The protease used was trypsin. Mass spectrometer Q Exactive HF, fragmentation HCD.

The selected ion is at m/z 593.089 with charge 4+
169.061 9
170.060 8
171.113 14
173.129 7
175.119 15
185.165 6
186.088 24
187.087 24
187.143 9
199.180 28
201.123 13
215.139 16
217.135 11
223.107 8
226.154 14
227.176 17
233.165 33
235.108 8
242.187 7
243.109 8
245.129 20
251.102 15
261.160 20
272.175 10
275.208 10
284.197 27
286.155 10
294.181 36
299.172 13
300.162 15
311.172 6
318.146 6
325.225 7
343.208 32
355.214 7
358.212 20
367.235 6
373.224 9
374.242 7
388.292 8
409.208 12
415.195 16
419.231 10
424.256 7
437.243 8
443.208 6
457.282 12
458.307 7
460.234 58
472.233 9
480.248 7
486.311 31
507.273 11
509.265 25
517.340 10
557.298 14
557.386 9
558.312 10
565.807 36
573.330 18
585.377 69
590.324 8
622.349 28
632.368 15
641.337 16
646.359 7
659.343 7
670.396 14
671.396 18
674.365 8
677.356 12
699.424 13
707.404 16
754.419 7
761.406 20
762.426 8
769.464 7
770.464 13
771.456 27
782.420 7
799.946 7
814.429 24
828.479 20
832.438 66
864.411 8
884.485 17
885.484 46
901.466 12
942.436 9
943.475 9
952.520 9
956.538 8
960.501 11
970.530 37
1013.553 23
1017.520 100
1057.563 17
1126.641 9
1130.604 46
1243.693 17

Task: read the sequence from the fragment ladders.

The 4+ precursor at m/z 593.089 corresponds to a neutral mass of 2368.327 Da.

The y ladder begins at 19.018 (water plus a proton) and is read from the C-terminus:
y2 275.208: +256.190 = a gap consistent with K + K
y3 388.292: +113.084 = L/I
y4 517.340: +129.048 = E
y5 632.368: +115.028 = D
y6 761.406: +129.038 = E
y7 832.438: +71.032 = A
y8 960.501: +128.063 = Q
y9 1017.520: +57.019 = G
y10 1130.604: +113.084 = L/I
y11 1243.693: +113.089 = L/I
Subtracting the last y ion from MH+: 1125.64 = a gap (residues unknown)

b series from the N-terminal end, starting value H+ (1.007):
b2 226.154: +225.147 = a mass that would fit K + P
b3 373.224: +147.070 = F
b4 486.311: +113.087 = L/I
b5 585.377: +99.066 = V
b6 771.456: +186.079 = W
b7 828.479: +57.023 = G
b8 956.538: +128.059 = Q
b9 1013.553: +57.015 = G
b10 1126.641: +113.088 = L/I

These steps get as far as [225.147]FLVWGQGLLLGQAEDEL[256.190], leaving the gaps open. Read L as L or I.

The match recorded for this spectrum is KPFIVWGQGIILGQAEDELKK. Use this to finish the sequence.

225.147 Da is KP, whose residues add up to 225.148.
256.190 Da is KK, whose residues add up to 256.190.
The whole peptide comes to 2368.315 Da, against 2368.327 measured.

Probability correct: 0.99
Matched peaks:
275.208 → y2
388.292 → y3
517.340 → y4
632.368 → y5
761.406 → y6
832.438 → y7
960.501 → y8
1017.520 → y9
509.265 → y9++
1130.604 → y10
565.807 → y10++
1243.693 → y11
622.349 → y11++
707.404 → y13++
799.946 → y15++
226.154 → b2
373.224 → b3
486.311 → b4
585.377 → b5
771.456 → b6
828.479 → b7
956.538 → b8
1013.553 → b9
1126.641 → b10
814.429 → y7-H2O
943.475 → y8-NH3
557.298 → y10-NH3++
762.426 → y14-H2O++
355.214 → b3-H2O
557.386 → a5
171.113 → int GI
186.088 → int GQ
199.180 → int II-CO
217.135 → int PF-CO
227.176 → int II
233.165 → int FI-CO
242.187 → int LK
243.109 → int GQG
245.129 → int PF
261.160 → int FI
284.197 → int GII
286.155 → int VW
299.172 → int QGI
358.212 → int PFI
457.282 → int PFIV